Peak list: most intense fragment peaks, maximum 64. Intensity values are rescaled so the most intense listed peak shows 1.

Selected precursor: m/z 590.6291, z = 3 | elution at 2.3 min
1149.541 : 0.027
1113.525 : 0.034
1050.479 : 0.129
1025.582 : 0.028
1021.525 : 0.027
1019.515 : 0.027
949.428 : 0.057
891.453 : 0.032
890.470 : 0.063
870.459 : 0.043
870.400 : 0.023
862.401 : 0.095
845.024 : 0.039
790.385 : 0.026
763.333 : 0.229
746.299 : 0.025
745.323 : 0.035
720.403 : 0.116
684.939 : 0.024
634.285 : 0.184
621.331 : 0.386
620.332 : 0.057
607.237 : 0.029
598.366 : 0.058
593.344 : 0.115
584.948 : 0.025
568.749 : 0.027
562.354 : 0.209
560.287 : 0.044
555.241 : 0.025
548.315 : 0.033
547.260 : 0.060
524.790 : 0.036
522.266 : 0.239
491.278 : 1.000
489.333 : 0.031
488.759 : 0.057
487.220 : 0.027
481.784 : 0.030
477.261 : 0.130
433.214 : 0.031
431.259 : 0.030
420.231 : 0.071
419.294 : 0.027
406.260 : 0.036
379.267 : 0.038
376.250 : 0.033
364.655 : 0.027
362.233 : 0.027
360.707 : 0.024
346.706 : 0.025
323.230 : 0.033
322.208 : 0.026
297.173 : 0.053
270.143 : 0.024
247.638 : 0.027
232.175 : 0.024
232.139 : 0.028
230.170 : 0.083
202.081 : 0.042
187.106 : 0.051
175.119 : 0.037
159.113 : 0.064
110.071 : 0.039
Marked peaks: y1 (175.119) | y2 (232.139) | y4 (433.214) | y5 (547.260) | y6 (634.285) | y7 (763.333) | y8 (862.401) | y9 (949.428) | y10 (1050.479) | y11 (1149.541) | b1 (362.233) | b2 (522.266) | b3 (621.331) | b4 (720.403) | y7-H2O (745.323) | y7-NH3 (746.299) | b6-H2O (890.470) | a3 (593.344) | p-NH3+++ (584.948)
Ranking:
  (+304.21)-GC(+57.02)VVTSVESNSNGR	99%
Elemental formula: C64[13C]7H121N21[15N]2O27S; Mass error: -2.5 ppm; Explained intensity: 40%; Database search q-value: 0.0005; Protein match: Pleckstrin (PLEK, P08567); Residues: 294-307; Order not fixed by the main ion series: S11-N12

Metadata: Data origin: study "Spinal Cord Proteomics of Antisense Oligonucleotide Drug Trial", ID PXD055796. The sample comes from Homo sapiens. Recorded for this sample: run type: fraction series; material: spinal cord tissue; extract: high-pH reversed-phase peptide fraction; fraction: 60. The proteins were cleaved with trypsin. MS2 spectra: HCD, acquired on Orbitrap Astral.